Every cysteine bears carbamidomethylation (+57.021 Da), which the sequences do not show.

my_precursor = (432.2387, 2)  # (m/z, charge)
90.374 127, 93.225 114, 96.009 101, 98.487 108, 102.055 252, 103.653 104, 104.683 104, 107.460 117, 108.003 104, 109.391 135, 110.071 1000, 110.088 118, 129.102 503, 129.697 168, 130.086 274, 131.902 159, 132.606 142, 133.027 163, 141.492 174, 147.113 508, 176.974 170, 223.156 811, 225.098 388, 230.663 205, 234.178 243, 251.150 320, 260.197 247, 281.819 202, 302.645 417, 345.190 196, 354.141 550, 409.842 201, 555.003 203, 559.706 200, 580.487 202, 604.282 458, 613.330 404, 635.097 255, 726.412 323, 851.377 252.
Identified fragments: 147.113 is y1 +K, 260.197 is y2 +L, 613.330 is y5 +SHE, 726.412 is y6 +I, 251.150 is b2 +HI, 604.282 is b5 +SHE, 302.645 is b5 2+, 129.102 is y1-H2O, 130.086 is y1-NH3, 223.156 is a2, 225.098 is internal SH, 354.141 is internal SHE, 102.055 is imm(E), 110.071 is imm(H)
Peptide matches:
* HISHELK (confidence 90%)
PTMs: none | Theoretical neutral mass: 862.4661 Da | Precursor mass error: -3.8 ppm | Share of listed intensity explained: 60% | Bond coverage: 4 of 6 | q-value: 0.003 | From protein: Uncharacterized protein (Fjoh_3379, A5FEH8) | Position in protein: 62-68 | Organism: Flavobacterium johnsoniae | Observed mass: 862.463 Da | Residues whose order the peaks leave open: S3-E5

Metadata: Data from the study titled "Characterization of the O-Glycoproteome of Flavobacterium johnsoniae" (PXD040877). Sample: Flavobacterium johnsoniae UW101. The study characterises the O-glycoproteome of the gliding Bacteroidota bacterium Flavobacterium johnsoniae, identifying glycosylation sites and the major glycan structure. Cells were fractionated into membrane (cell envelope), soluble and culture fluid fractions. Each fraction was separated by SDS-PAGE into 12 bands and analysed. Experimental condition: strain: UW101; extract: SDS-PAGE gel bands, trypsin digest. Protein cleavage by trypsin. Spectra were acquired on Orbitrap Fusion Lumos.